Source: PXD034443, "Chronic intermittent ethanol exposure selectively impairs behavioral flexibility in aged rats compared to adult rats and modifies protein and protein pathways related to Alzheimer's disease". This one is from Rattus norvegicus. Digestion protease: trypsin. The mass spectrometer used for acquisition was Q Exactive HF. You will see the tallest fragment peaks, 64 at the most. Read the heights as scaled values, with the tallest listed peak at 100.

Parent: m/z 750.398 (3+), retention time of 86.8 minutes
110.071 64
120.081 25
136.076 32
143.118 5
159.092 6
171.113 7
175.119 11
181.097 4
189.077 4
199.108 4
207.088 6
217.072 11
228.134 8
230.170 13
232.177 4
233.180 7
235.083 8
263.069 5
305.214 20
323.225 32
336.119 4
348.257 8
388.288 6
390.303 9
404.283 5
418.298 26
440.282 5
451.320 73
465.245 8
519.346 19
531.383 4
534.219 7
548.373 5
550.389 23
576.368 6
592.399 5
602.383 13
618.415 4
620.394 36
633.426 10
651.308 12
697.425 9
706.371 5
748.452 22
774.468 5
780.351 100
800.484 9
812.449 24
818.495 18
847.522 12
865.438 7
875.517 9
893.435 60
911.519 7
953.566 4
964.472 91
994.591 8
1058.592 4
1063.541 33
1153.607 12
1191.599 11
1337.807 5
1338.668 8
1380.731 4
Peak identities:
immonium F 120.08
internal AV-CO 143.12
internal AV 171.11
internal VQ 228.13
internal DM(ox) 263.07
cleaved tag 305.21
y1 451.32
b1 465.25
y2 550.39
y3-CH4SO 633.43
b3 651.31
y3 697.43
y4-CH4SO 748.45
b4 780.35
y4 812.45
y5-CH4SO 847.52
a5 865.44
b5 893.44
y5 911.52
b6 964.47
y6-CH4SO 994.59
y6 1058.59
b7 1063.54
b8 1191.60
b9 1338.67
ID: (tmtpro)-C(cam)GEEIAVQFVDM(ox)VK(tmtpro) (99%)
Modified residues: a TMTpro tag on the N-terminus, carbamidomethylation on C1, oxidation on M12 and a TMTpro tag on K14; Calculated monoisotopic mass: 2248.1729 Da; Explained intensity: 57%; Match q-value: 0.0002; Precursor neutral mass: 2248.172 Da; Order taken from the database: G2-E3